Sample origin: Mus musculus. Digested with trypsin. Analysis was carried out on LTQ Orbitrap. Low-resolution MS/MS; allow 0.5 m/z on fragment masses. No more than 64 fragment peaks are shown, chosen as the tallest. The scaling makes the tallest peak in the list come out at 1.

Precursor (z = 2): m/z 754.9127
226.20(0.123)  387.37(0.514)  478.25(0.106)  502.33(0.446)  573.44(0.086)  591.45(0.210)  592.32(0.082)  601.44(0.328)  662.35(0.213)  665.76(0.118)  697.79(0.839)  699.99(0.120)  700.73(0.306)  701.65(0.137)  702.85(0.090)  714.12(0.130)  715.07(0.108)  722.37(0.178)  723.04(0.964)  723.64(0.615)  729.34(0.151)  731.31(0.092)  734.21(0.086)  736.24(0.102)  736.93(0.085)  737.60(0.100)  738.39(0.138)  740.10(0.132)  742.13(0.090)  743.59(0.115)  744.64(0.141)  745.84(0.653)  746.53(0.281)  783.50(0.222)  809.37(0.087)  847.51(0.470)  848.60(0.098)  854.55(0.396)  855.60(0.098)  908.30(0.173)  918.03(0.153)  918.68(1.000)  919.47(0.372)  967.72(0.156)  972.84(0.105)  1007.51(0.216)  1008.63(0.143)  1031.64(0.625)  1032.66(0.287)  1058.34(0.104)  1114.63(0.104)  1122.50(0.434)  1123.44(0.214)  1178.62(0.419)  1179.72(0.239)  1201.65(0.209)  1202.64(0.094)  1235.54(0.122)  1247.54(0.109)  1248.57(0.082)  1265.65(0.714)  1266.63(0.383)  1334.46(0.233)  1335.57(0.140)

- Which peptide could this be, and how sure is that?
  DKSFLAM[+15.9949]VVDIVR
Probability correct: 99%

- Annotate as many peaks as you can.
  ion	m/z
y3+	387.37
y4+	502.33
y5+	601.44
y6+	700.73
y7+	847.51
y8+	918.68
y9+	1031.64
y10+	1178.62
y11+	1265.65
y12++	697.79
b4+	478.25
b5+	591.45
b6+	662.35
b7+	809.37
b8+	908.30
b9+	1007.51
b10+	1122.50
b11+	1235.54
b2-H2O+	226.20
b5-H2O+	573.44
prec-H2O++	745.84
b5+ isotope	592.32
y6+ isotope	701.65
y7+ isotope	848.60
b9+ isotope	1008.63
y9+ isotope	1032.66
b10+ isotope	1123.44
y10+ isotope	1179.72
y11+ isotope	1266.63

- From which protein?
  Pyridoxal kinase (Pdxk, Q8K183), residues 87 to 99.

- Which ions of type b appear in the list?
  b4, b5, b6, b7, b8, b9, b10 and b11.